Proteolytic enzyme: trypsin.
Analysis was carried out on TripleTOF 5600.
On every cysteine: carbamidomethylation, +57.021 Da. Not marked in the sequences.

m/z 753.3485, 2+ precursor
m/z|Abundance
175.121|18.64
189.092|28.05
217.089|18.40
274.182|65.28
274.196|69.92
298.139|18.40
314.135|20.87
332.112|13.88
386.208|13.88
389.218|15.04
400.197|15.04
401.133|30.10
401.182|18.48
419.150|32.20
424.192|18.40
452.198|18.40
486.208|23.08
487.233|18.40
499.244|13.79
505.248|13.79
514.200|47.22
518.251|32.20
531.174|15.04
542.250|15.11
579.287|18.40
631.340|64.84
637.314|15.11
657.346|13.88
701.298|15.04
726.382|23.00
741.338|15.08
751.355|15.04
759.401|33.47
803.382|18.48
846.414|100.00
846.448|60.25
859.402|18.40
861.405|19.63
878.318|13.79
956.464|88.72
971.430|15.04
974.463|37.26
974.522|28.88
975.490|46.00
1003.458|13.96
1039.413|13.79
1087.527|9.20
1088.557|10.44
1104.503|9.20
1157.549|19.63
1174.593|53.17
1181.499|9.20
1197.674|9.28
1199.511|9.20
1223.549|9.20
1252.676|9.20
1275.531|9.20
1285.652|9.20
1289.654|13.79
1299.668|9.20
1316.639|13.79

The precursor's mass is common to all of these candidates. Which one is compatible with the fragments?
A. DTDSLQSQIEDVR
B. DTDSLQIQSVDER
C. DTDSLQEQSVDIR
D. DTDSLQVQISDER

Answer: A
The matched b and y ions number 10 for A, 7 for B, 5 for C and 6 for D.

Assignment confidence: confident
Ions assigned: 175.121 y1; 274.182 y2; 332.112 b3; 389.218 y3; 401.133 b4-H2O; 419.150 b4; 518.251 y4; 579.287 y10-NH3++; 631.340 y5; 759.401 y6; 846.448 y7; 956.464 y8-H2O; 971.430 b9-NH3; 1174.593 y10; 1289.654 y11